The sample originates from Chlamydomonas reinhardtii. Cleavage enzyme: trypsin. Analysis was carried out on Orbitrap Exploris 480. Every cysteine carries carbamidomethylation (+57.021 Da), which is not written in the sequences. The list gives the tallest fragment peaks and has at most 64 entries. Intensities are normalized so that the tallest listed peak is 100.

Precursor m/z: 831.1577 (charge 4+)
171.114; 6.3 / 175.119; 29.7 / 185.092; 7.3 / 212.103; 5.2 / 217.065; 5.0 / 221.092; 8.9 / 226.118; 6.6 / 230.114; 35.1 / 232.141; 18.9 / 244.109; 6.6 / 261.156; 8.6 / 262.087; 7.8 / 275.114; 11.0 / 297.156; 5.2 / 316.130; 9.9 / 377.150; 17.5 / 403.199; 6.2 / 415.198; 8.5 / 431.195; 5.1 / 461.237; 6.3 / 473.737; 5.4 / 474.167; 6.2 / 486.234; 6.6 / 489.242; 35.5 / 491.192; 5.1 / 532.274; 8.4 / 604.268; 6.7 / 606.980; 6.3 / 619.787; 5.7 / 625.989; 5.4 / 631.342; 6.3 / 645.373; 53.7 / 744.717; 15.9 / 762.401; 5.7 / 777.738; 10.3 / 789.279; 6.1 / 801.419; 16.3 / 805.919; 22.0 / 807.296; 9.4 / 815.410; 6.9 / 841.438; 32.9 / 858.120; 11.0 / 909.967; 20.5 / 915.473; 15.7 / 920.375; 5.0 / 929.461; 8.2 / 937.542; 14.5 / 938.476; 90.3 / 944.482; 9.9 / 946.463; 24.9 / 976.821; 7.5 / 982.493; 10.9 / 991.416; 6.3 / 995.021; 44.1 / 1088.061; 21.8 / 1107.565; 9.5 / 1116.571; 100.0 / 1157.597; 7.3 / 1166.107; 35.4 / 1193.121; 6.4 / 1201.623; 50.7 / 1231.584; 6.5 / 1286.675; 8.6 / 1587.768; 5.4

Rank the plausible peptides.
TGAM(+15.99)NSGDGIAVGWLGHASFKDQEGRELFVR
Confidence: 99%

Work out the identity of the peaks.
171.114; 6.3 int GI / 175.119; 29.7 y1 / 185.092; 7.3 unknown / 212.103; 5.2 b3-H2O / 217.065; 5.0 unknown / 221.092; 8.9 unknown / 226.118; 6.6 unknown / 230.114; 35.1 b3 / 232.141; 18.9 unknown / 244.109; 6.6 int GW / 261.156; 8.6 unknown / 262.087; 7.8 int M(+15.99)N / 275.114; 11.0 unknown / 297.156; 5.2 unknown / 316.130; 9.9 unknown / 377.150; 17.5 b4 / 403.199; 6.2 unknown / 415.198; 8.5 unknown / 431.195; 5.1 unknown / 461.237; 6.3 unknown / 473.737; 5.4 unknown / 474.167; 6.2 b5-NH3 / 486.234; 6.6 unknown / 489.242; 35.5 unknown / 491.192; 5.1 b5 / 532.274; 8.4 unknown / 604.268; 6.7 unknown / 606.980; 6.3 y15^3+ / 619.787; 5.7 unknown / 625.989; 5.4 y16^3+ / 631.342; 6.3 unknown / 645.373; 53.7 y5-H2O / 744.717; 15.9 y19^3+ / 762.401; 5.7 y12^2+ / 777.738; 10.3 y20^3+ / 789.279; 6.1 b9-H2O / 801.419; 16.3 y21^3+ / 805.919; 22.0 y13^2+ / 807.296; 9.4 b9 / 815.410; 6.9 unknown / 841.438; 32.9 y14^2+ / 858.120; 11.0 y23^3+ / 909.967; 20.5 y15^2+ / 915.473; 15.7 y25^3+ / 920.375; 5.0 b10 / 929.461; 8.2 unknown / 937.542; 14.5 unknown / 938.476; 90.3 y16^2+ / 944.482; 9.9 y26^3+ / 946.463; 24.9 unknown / 976.821; 7.5 unknown / 982.493; 10.9 y27^3+ / 991.416; 6.3 b11 / 995.021; 44.1 y17^2+ / 1088.061; 21.8 y18^2+ / 1107.565; 9.5 y19-H2O^2+ / 1116.571; 100.0 y19^2+ / 1157.597; 7.3 y20-NH3^2+ / 1166.107; 35.4 y20^2+ / 1193.121; 6.4 y21-NH3^2+ / 1201.623; 50.7 y21^2+ / 1231.584; 6.5 unknown / 1286.675; 8.6 y23^2+ / 1587.768; 5.4 unknown

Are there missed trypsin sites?
2, on the C-terminal side of K21 and R26.

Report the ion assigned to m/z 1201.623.
The peak at m/z 1201.623 comes from y21^2+, that is, the last 21 residues (AVGWLGHASFKDQEGRELFVR), charge 2+.

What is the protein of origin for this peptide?
Photosystem II CP47 reaction center protein (psbB, P37255), residues 327 to 357.